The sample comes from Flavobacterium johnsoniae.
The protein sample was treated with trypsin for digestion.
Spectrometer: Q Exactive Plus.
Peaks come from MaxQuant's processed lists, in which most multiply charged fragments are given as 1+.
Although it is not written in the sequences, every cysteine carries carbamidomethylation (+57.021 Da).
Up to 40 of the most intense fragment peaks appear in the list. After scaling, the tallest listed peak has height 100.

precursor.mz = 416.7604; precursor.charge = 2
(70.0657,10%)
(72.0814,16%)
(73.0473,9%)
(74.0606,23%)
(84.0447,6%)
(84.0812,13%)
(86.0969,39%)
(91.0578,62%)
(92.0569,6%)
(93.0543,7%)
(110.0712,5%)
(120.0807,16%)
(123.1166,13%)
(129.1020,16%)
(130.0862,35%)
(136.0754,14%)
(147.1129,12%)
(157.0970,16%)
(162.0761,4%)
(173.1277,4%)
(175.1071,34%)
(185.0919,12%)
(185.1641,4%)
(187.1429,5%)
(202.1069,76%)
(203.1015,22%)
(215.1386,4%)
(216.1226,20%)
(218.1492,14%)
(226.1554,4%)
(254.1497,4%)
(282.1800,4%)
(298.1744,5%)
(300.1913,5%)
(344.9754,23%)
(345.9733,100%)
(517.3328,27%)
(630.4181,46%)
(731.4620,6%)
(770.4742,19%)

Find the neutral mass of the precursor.
831.506 Da, from (m/z − 1.00728) × 2.

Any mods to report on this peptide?
No modification to report.

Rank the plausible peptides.
TTLVSIAK
Match confidence: near certain

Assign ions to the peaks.
72.0814 [Imm-V], 74.0606 [a1], 84.0812 [Imm-K-NH3], 86.0969 [Imm-L/I], 129.1020 [y1-H2O], 130.0862 [y1-NH3], 147.1129 [y1], 175.1071 [a2], 185.0919 [b2-H2O], 203.1015 [b2], 218.1492 [y2], 282.1800 [int LVS-H2O], 298.1744 [b3-H2O], 300.1913 [int LVS], 517.3328 [y5], 630.4181 [y6], 731.4620 [y7]

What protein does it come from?
Oxygen tolerance (SAMN05444388_10993, A0A1M5S1N8), residues 427 to 434.

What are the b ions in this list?
b2.